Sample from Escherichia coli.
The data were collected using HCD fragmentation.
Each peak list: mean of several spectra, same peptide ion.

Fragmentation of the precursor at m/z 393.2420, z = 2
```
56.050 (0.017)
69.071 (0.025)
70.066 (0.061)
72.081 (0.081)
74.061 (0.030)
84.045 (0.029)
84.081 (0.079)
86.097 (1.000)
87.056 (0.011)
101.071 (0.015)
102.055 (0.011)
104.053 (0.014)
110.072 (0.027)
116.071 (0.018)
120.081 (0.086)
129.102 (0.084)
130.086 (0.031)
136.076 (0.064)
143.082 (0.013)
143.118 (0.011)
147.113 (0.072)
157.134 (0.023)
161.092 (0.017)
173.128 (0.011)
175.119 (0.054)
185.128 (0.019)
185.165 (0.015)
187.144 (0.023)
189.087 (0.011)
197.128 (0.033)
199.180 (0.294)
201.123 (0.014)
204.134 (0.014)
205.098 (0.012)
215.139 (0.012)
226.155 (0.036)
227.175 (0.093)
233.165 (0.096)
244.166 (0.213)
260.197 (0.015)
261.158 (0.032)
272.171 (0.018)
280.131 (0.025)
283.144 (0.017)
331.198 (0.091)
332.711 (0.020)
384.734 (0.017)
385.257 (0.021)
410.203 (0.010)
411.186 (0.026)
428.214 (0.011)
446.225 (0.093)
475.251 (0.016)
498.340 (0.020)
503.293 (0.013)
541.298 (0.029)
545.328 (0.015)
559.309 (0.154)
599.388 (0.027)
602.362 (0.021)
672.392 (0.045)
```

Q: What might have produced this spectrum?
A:
1) ILIN(deam)SPK (prob. 99%)

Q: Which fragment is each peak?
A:
86.097,immonium L/I
199.180,a2
244.166,y2
559.309,y5
227.175,b2
446.225,y4
331.198,y3
129.102,y1-H2O
84.081,immonium K-NH3
147.113,y1
70.066,immonium P
672.392,y6
226.155,y2-H2O
130.086,y1-NH3
541.298,y5-H2O
428.214,y4-H2O